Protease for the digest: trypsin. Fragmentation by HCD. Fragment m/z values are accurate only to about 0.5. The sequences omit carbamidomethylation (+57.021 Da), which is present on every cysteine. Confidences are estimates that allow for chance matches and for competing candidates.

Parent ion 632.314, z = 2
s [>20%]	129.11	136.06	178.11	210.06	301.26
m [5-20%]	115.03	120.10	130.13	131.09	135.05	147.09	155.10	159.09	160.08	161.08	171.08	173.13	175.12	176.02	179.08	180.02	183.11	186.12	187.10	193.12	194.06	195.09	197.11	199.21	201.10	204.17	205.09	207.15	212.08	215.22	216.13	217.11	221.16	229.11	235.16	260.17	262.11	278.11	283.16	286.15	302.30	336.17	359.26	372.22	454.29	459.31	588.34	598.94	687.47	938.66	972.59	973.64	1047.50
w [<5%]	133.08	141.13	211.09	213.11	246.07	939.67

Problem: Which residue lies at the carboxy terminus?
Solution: It is lysine (K).

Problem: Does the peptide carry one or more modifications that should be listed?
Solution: No reportable modification.

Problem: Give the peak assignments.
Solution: y1 at 147.09; y2 at 204.17; y3 at 301.26; y4 at 372.22; y5 at 459.31; y6 at 588.34; y7 at 687.47; y10 at 972.59; b2 at 129.11; y2-H2O at 186.12; y2-NH3 at 187.10; y3-H2O at 283.16; Imm-Y at 136.06; y10 iso1 at 973.64

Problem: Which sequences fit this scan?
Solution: AGYGDLVESAPGK [very high, 99%]

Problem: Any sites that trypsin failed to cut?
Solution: Zero.